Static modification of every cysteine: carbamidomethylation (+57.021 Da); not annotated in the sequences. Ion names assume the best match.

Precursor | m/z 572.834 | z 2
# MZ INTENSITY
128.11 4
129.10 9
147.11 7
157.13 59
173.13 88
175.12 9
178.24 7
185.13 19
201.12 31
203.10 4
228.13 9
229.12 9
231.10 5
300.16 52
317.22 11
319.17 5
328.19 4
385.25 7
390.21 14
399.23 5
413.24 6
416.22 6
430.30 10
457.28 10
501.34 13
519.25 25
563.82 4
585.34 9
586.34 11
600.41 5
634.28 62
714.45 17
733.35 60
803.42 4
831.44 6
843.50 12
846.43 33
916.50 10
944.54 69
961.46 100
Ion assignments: y1-H2O 129.10 | y1 147.11 | a2 173.13 | b2 201.12 | y3 317.22 | y8-H2O^2 413.24 | y4 430.30 | y5 501.34 | y6 600.41 | y7 714.45 | y8 843.50 | y9 944.54
Best match: TVTENVALGLK
Confidence: 0.99
Molecular formula: C50H89N13O17; Explained intensity: 34%; Cleavages seen: 8 of 10; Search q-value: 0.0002; Observed mass: 1143.653 Da; Peptide ends: one end was not made by the enzyme; Residues the ladder does not order: T1-V2, G9-L10

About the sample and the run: Material from Moorella thermoacetica ATCC 39073 was analysed. Proteomics of the Moorella thermoacetica-CdS photosynthetic biohybrid system, aiming to clarify electron transport, CO2 fixation and energy production. Recorded for this sample: strain: ATCC 39073. Protease used: trypsin. The fragmentation method was HCD, and the measurements were made on Orbitrap Fusion Lumos.